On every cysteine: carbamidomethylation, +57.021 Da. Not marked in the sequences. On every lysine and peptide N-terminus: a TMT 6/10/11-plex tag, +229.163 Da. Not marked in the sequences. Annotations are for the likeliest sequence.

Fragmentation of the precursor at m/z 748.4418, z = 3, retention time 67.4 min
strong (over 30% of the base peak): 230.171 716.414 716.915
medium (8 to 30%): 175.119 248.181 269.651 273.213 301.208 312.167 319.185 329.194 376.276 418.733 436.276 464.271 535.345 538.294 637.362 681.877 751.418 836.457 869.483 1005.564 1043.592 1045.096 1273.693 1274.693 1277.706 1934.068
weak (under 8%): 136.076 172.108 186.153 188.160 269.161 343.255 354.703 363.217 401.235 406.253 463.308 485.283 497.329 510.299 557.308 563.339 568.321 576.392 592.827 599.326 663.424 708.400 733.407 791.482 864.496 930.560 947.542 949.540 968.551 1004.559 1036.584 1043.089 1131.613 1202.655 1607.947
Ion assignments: 376.276 = y1 +K; 463.308 = y2 +S; 576.392 = y3 +I; 663.424 = y4 +S; 791.482 = y5 +Q; 401.235 = b3 +GGG; 538.294 = b4 +H; 269.651 = b4^2; 637.362 = b5 +V; 319.185 = b5^2; 708.400 = b6 +A; 354.703 = b6^2; 836.457 = b7 +Q; 418.733 = b7^2; 949.540 = b8 +I; 930.560 = y6-17; 510.299 = a4; 136.076 = Imm-Y; 230.171 = intact tag
Suggested sequence: GGGHVAQIYAIRQSISK
Certainty: near certain
Modified residues: only the fixed ones
Molecular formula: C94[13C]8H169N27[15N]2O27
Theoretical neutral mass: 2242.2952 Da
Mass error: +3.7 ppm
Bond coverage: 11 of 16
Order not shown by the fragments: G1-G3, Y9-R12
Looks chimeric with: AYVSTLM(ox)GVPGR (2+), giving 175.119 = y1; 329.194 = y3; 464.271 = b2; 485.283 = y5; 563.339 = b3; 751.418 = b5

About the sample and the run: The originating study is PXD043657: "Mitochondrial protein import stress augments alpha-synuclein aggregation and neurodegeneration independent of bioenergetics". Sample: Mus musculus. The sample: material: spinal cord, Triton X-100 insoluble fraction; extract: 0.5% Triton X-100 insoluble fraction. Protease for the digest: trypsin. The measurements were made on Orbitrap Fusion Lumos.